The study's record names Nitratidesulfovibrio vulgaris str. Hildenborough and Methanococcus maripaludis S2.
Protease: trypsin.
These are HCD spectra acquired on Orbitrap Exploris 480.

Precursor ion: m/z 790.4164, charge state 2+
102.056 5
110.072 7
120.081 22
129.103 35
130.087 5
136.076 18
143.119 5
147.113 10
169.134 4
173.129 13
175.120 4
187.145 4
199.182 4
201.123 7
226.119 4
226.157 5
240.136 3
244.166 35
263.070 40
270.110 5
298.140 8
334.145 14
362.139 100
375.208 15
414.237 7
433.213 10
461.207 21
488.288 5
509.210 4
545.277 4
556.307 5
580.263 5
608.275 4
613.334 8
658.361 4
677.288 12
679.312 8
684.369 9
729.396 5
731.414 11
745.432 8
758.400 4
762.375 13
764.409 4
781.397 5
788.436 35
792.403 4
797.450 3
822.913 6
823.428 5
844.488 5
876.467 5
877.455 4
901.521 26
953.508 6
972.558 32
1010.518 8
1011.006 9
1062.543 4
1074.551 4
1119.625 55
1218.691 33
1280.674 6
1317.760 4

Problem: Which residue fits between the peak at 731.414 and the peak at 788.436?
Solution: The gap is 57.022, which matches glycine (G), residue mass 57.021.

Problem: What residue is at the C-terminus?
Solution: Lysine, written K.

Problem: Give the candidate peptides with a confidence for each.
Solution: M(ox)DVVFALGGSVLMPK
Est. probability: 99%
Not ruled out: none in contention

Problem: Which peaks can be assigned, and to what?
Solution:
- y1, 147.113
- y2, 244.166
- y3, 375.208
- y4, 488.288
- y7, 731.414
- y8, 788.436
- y9, 901.521
- y10, 972.558
- y11, 1119.625
- y12, 1218.691
- y13, 1317.760
- b2, 263.070
- b3, 362.139
- b4, 461.207
- b5, 608.275
- b6, 679.312
- b7, 792.403
- y1-H2O, 129.103
- y1-NH3, 130.087
- y2-H2O, 226.157
- b3-CH4SO, 298.140
- a3, 334.145
- a4, 433.213
- Imm-F, 120.081

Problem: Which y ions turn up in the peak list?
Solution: y1, y2, y3, y4, y7, y8, y9, y10, y11, y12 and y13.

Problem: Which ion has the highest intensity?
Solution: Identity of m/z 362.139: b3 - the first 3 residues (MDV), charge 1+.